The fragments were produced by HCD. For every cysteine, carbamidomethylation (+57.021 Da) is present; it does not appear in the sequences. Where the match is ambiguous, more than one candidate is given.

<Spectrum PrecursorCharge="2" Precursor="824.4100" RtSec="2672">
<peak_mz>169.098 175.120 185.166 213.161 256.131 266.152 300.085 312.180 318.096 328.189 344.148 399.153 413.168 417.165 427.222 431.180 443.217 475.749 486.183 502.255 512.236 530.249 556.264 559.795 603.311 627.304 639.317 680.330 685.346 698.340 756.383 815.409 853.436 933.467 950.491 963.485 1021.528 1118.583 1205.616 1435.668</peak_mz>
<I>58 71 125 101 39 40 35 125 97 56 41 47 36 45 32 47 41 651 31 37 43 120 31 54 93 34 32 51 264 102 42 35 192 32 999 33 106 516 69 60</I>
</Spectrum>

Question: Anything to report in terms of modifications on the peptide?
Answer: No.

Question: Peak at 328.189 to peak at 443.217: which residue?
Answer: Gap of 115.028 observed, consistent with residue mass 115.027 for aspartate (D).

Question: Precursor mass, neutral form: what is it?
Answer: M = (m/z − 1.00728) × 2 = 1646.805 Da.

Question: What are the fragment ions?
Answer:
y1 +R	175.120
y2 +H	312.180
y5 +PFE	685.346
y6 +A	756.383
y7 +P	853.436
y7^2	427.222
y8 +P	950.491
y8^2	475.749
y9 +A	1021.528
y10 +P	1118.583
y10^2	559.795
y11 +S	1205.616
y11^2	603.311
y13 +DD	1435.668
b2 +VL	213.161
b3 +D	328.189
b4 +D	443.217
b5 +S	530.249
b6 +P	627.304
b7 +A	698.340
b10 +PPA	963.485
y8-NH3	933.467
b5-H2O	512.236
b7-H2O	680.330
a2	185.166
a5	502.255
p-H2O^2	815.409
internal PA	169.098
internal SPA	256.131
internal PAP	266.152
internal DDS-H2O	300.085
internal DDS	318.096
internal LDD	344.148
internal LDDS	431.180
internal PPAPFE	639.317

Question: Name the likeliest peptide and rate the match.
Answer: VLDDSPAPPAPFEHR 90%